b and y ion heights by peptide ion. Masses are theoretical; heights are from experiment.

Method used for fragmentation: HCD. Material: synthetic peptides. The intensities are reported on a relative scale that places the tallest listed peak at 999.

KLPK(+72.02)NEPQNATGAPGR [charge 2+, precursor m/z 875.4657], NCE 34
1) [175.12:109] "y1"
2) [232.14:28] "y2"
3) [242.19:41] "b2"
4) [329.19:346] "y3"
5) [400.23:42] "y4"
6) [457.25:110] "y5"
7) [484.75:22] "y10 2+"
8) [539.36:20] "b4"
9) [558.30:135] "y6"
10) [629.34:89] "y7"
11) [706.35:21] "y13 2+"
12) [743.38:63] "y8"
13) [754.88:659] "y14 2+"
14) [782.44:30] "b6"
15) [811.42:171] "y15 2+"
16) [871.44:34] "y9"
17) [968.49:999] "y10"
18) [1097.53:181] "y11"
19) [1211.58:438] "y12"
20) [1411.69:82] "y13"
21) [1508.75:296] "y14"

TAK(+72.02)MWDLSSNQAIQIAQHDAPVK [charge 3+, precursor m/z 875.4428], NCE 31
1) [147.11:105] "y1"
2) [173.09:132] "b2"
3) [187.11:3] "b3 2+"
4) [246.18:15] "y2"
5) [333.68:14] "y6 2+"
6) [343.23:344] "y3"
7) [373.21:999] "b3"
8) [414.27:212] "y4"
9) [433.23:4] "y8 2+"
10) [489.77:5] "y9 2+"
11) [503.24:20] "b8 2+"
12) [504.25:122] "b4"
13) [529.30:73] "y5"
14) [553.80:38] "y10 2+"
15) [610.34:17] "y11 2+"
16) [645.86:20] "y12 2+"
17) [666.36:162] "y6"
18) [667.81:2] "b11 2+"
19) [690.33:70] "b5"
20) [703.32:40] "b12 2+"
21) [766.91:26] "y14 2+"
22) [794.42:130] "y7"
23) [805.35:43] "b6"
24) [810.43:105] "y15 2+"
25) [853.94:105] "y16 2+"
26) [865.45:266] "y8"
27) [910.49:111] "y17 2+"
28) [918.44:54] "b7"
29) [968.00:97] "y18 2+"
30) [978.54:167] "y9"
31) [1061.04:200] "y19 2+"
32) [1092.50:3] "b9"
33) [1106.60:225] "y10"
34) [1126.56:68] "y20 2+"
35) [1219.68:179] "y11"
36) [1226.62:29] "y21 2+"
37) [1239.61:7] "b22 2+"
38) [1290.72:119] "y12"
39) [1334.60:1] "b11"
40) [1405.64:4] "b12"
41) [1418.78:18] "y13"
42) [1532.82:22] "y14"
43) [1619.85:21] "y15"
44) [1706.88:21] "y16"
45) [1934.99:9] "y18"

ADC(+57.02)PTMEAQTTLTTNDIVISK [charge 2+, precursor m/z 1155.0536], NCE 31
1) [147.11:151] "y1"
2) [234.14:999] "y2"
3) [347.10:628] "b3"
4) [347.23:862] "y3"
5) [446.30:699] "y4"
6) [545.20:307] "b5"
7) [559.38:89] "y5"
8) [674.41:108] "y6"
9) [676.24:225] "b6"
10) [788.45:287] "y7"
11) [805.29:198] "b7"
12) [876.32:374] "b8"
13) [889.50:330] "y8"
14) [982.01:325] "y18 2+"
15) [990.55:419] "y9"
16) [1004.38:215] "b9"
17) [1062.02:123] "y19 2+"
18) [1103.63:313] "y10"
19) [1105.43:149] "b10"
20) [1204.68:709] "y11"
21) [1206.48:61] "b11"
22) [1305.73:408] "y12"
23) [1319.56:47] "b12"
24) [1504.82:515] "y14"
25) [1521.66:101] "b14"
26) [1633.86:337] "y15"
27) [1764.90:47] "y16"
28) [1863.81:69] "b17"

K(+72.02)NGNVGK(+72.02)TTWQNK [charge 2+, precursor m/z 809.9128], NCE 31
1) [147.11:636] "y1"
2) [261.16:961] "y2"
3) [315.17:773] "b2"
4) [372.19:759] "b3"
5) [389.21:299] "y3"
6) [486.23:139] "b4"
7) [575.29:573] "y4"
8) [585.30:329] "b5"
9) [624.32:197] "y10 2+"
10) [676.34:692] "y5"
11) [777.39:574] "y6"
12) [1034.53:999] "y8"
13) [1133.59:156] "y9"
14) [1304.66:522] "y11"

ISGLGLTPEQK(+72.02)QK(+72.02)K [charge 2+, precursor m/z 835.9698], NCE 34
1) [147.11:113] "y1"
2) [201.12:195] "b2"
3) [258.14:218] "b3"
4) [347.23:124] "y2"
5) [428.25:130] "b5"
6) [475.29:89] "y3"
7) [515.28:153] "y7 2+"
8) [565.81:36] "y8 2+"
9) [675.40:90] "y4"
10) [803.46:65] "y5"
11) [932.50:39] "y6"
12) [1029.56:999] "y7"
13) [1130.61:460] "y8"
14) [1243.69:99] "y9"
15) [1300.71:267] "y10"

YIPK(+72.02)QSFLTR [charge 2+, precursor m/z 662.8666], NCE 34
1) [175.12:174] "y1"
2) [276.17:30] "y2"
3) [277.15:61] "b2"
4) [389.25:29] "y3"
5) [395.21:29] "b6 2+"
6) [476.27:38] "y7 2+"
7) [524.79:758] "y8 2+"
8) [525.29:368] "b8 2+"
9) [536.32:40] "y4"
10) [581.33:12] "y9 2+"
11) [623.35:140] "y5"
12) [751.41:404] "y6"
13) [951.53:207] "y7"
14) [1048.58:999] "y8"
15) [1049.57:508] "b8"

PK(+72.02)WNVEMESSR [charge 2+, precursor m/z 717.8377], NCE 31
1) [175.12:206] "y1"
2) [298.18:958] "b2"
3) [305.14:27] "y5 2+"
4) [349.18:150] "y3"
5) [349.19:150] "b5 2+"
6) [369.66:5] "y6 2+"
7) [413.71:4] "b6 2+"
8) [478.23:73] "y4"
9) [479.23:18] "b7 2+"
10) [484.26:223] "b3"
11) [598.30:123] "b4"
12) [609.27:202] "y5"
13) [697.37:64] "b5"
14) [738.31:385] "y6"
15) [826.41:22] "b6"
16) [837.38:166] "y7"
17) [951.42:433] "y8"
18) [957.45:10] "b7"
19) [1086.49:35] "b8"
20) [1137.50:999] "y9"
21) [1173.52:2] "b9"
22) [1337.62:148] "y10"

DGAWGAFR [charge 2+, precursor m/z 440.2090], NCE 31
1) [173.06:654] "b2"
2) [175.12:192] "y1"
3) [244.09:188] "b3"
4) [318.67:62] "y5 2+"
5) [322.19:212] "y2"
6) [393.22:84] "y3"
7) [430.17:19] "b4"
8) [450.25:999] "y4"
9) [487.19:15] "b5"
10) [558.23:10] "b6"
11) [636.33:872] "y5"
12) [705.30:3] "b7"
13) [707.36:116] "y6"
14) [764.38:12] "y7"

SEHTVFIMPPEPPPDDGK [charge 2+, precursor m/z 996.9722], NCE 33
1) [147.11:47] "y1"
2) [204.13:42] "y2"
3) [319.16:48] "y3"
4) [354.14:160] "b3"
5) [455.19:251] "b4"
6) [531.24:122] "y5"
7) [554.26:230] "b5"
8) [628.29:399] "y6"
9) [701.33:241] "b6"
10) [725.35:999] "y7"
11) [814.41:208] "b7"
12) [854.39:38] "y8"
13) [945.45:71] "b8"
14) [951.44:65] "y9"
15) [953.46:566] "y17 2+"
16) [1048.49:531] "y10"
17) [1179.54:49] "y11"
18) [1439.69:83] "y13"